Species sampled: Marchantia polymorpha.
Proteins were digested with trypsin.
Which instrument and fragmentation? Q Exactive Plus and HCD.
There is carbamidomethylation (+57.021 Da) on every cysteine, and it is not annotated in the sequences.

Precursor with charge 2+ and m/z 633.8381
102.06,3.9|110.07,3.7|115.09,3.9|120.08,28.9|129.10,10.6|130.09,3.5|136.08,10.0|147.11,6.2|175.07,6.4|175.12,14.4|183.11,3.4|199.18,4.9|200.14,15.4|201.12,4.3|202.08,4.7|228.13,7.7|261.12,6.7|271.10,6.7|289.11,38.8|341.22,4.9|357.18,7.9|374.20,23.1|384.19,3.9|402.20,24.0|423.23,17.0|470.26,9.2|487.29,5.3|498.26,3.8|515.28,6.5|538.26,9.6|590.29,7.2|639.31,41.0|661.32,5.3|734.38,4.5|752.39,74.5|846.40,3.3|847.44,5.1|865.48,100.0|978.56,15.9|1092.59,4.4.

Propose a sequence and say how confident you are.
SSNILLTDTFR, secure

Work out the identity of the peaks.
120.08 imm F; 175.07 b2; 175.12 y1; 200.14 int NI-CO; 202.08 int SN; 228.13 int NI; 261.12 a3; 271.10 b3-H2O; 289.11 b3; 341.22 int NIL; 374.20 a4; 384.19 b4-H2O; 402.20 b4; 423.23 y3; 487.29 a5; 498.26 b5-NH3; 515.28 b5; 538.26 y4; 639.31 y5; 734.38 y6-H2O; 752.39 y6; 865.48 y7; 978.56 y8

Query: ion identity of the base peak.
m/z 865.48: y7, the last 7 residues (LLTDTFR), charge 1+.

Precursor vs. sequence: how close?
We calculate m/z 633.8381, so the error is +0.1 ppm.

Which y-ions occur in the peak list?
y1, y3, y4, y5, y6, y7 and y8.

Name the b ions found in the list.
b2, b3, b4 and b5.